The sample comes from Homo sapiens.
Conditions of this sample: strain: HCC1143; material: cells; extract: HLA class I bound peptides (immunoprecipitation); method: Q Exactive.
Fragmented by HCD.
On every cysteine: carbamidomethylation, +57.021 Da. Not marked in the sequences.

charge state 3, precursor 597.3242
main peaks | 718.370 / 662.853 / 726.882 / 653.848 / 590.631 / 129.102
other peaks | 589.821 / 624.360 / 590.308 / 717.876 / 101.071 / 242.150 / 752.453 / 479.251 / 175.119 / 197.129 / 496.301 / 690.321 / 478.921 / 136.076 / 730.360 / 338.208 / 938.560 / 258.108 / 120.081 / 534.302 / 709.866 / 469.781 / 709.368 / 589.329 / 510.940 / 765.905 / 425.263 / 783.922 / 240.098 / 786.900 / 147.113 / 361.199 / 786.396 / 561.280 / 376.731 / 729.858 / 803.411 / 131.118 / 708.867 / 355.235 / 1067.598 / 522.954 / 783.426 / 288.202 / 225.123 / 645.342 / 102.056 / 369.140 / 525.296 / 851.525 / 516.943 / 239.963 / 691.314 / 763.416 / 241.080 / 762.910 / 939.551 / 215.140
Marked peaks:
175.119  y1
288.202  y2
425.263  y3
496.301  y4
624.360  y5
752.453  y6
376.731  y6++
851.525  y7
938.560  y8
469.781  y8++
1067.598  y9
534.302  y9++
662.853  y11++
726.882  y12++
783.426  y13++
225.123  b2
338.208  b3
525.296  y9-H2O++
589.329  y10-H2O++
589.821  y10-NH3++
653.848  y11-H2O++
717.876  y12-H2O++
718.370  y12-NH3++
197.129  a2
240.098  int. QE-H2O
242.150  int. LQ
258.108  int. QE
355.235  int. LLQ
101.071  imm Q
102.056  imm E
783.922  y13++ M+1
Leading candidate: (pyro)-QLLQEQESVKQAHLR, 99%
Elemental formula: C77H128N24O25
Mass error: +1.4 ppm
Bonds covered: 12 of 14
Protein: Desmoplakin (DSP, P15924)
Residues: 1667-1681
Organism: Homo sapiens
Residues whose order the peaks leave open: Q1-L2, E5-Q6